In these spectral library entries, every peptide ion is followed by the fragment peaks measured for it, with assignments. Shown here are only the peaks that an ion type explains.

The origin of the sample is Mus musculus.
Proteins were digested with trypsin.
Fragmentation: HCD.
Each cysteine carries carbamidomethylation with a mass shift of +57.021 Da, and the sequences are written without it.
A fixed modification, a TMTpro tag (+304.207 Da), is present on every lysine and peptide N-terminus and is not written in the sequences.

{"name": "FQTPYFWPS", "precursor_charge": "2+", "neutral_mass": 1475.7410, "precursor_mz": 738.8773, "mz_array": [120.081, 136.076, 159.092, 185.093, 203.103, 233.129, 256.145, 261.124, 284.140, 305.215, 306.161, 334.156, 389.183, 408.193, 424.289, 452.284, 552.348, 580.342, 594.273, 653.396, 663.380, 681.389, 750.450, 760.433, 778.444, 913.513, 923.497, 941.505, 1060.580, 1070.567, 1088.572, 1246.663, 1274.658], "intensity_array": [37, 1, 77, 2, 100, 9, 2, 7, 3, 2, 3, 3, 9, 4, 4, 16, 2, 27, 1, 7, 16, 76, 1, 1, 1, 15, 1, 63, 29, 2, 69, 12, 11], "ion": ["immonium F", "immonium Y", "immonium W", "y2-H2O", "y2", "PY-CO internal", "WP-CO internal", "PY internal", "WP internal", "cleaved tag", "FW-CO internal", "FW internal", "y3", "PYF internal", "a1", "b1", "a2", "b2", "PYFW internal", "a3", "b3-H2O", "b3", "a4", "b4-H2O", "b4", "a5", "b5-H2O", "b5", "a6", "b6-H2O", "b6", "a7", "b7"]}
Chance of being right: 0.99

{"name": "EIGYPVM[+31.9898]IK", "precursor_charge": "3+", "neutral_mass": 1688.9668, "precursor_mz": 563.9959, "mz_array": [136.076, 169.134, 197.129, 263.106, 305.214, 360.159, 406.263, 413.756, 434.258, 451.321, 462.282, 473.243, 547.343, 604.364, 727.436, 739.433, 749.417, 767.428, 826.503, 923.558, 963.549, 1126.582], "intensity_array": [81, 38, 23, 5, 8, 36, 6, 2, 19, 66, 13, 3, 12, 83, 64, 41, 2, 100, 19, 6, 4, 3], "ion": ["immonium Y", "PV-CO internal", "PV internal", "VM[+31.9898] internal", "cleaved tag", "PVM[+31.9898] internal", "a1", "y4++", "b1", "y1", "y5++", "PVM[+31.9898]I internal", "b2", "b3", "y3", "a4", "b4-H2O", "b4", "y4", "y5", "b6", "b7"]}
Chance of being right: 0.90

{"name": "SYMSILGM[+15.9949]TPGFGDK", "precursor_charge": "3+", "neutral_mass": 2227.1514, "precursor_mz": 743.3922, "mz_array": [120.081, 136.076, 155.081, 171.113, 199.108, 205.064, 221.096, 249.090, 288.101, 302.150, 305.215, 306.112, 392.246, 451.320, 462.760, 474.198, 504.278, 513.283, 555.310, 566.347, 623.368, 658.354, 686.350, 745.388, 755.372, 770.437, 773.382, 827.459, 858.472, 868.455, 886.466, 906.501, 924.511, 971.553, 999.549, 1025.556, 1056.572, 1139.608, 1165.619, 1203.606, 1304.659], "intensity_array": [13, 7, 17, 4, 3, 13, 3, 3, 3, 5, 4, 9, 8, 46, 41, 7, 3, 8, 15, 16, 56, 5, 25, 4, 33, 22, 62, 32, 12, 21, 66, 4, 100, 4, 45, 8, 29, 5, 3, 11, 12], "ion": ["immonium F", "immonium Y", "PG internal", "LG internal", "TP internal", "GM[+15.9949] internal", "M[+15.9949]T-CO internal", "M[+15.9949]T internal", "GM[+15.9949]T-H2O internal", "PGF internal", "cleaved tag", "GM[+15.9949]T internal", "b1", "y1", "y6++", "PGFGD internal", "y7-H2O++", "y7++", "b2", "y2", "y3", "a3", "b3", "a4", "b4-H2O", "y4", "b4", "y5", "a5", "b5-H2O", "b5", "y6-H2O", "y6", "a6", "b6", "y7", "b7", "b8-CH4SO", "y9-CH4SO", "b8", "b9"]}
Chance of being right: 0.99

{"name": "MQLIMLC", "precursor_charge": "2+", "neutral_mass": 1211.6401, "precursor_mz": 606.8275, "mz_array": [179.048, 217.137, 245.132, 292.132, 305.214, 408.260, 423.173, 436.255, 536.318, 564.313, 649.402, 677.397, 762.486, 790.481, 893.527, 921.521, 1006.608, 1034.605], "intensity_array": [85, 9, 5, 36, 2, 2, 5, 12, 2, 40, 9, 100, 7, 91, 4, 59, 1, 9], "ion": ["y1", "IM-CO internal", "IM internal", "y2", "cleaved tag", "a1", "y3", "b1", "a2", "b2", "a3", "b3", "a4", "b4", "a5", "b5", "a6", "b6"]}
Chance of being right: 0.99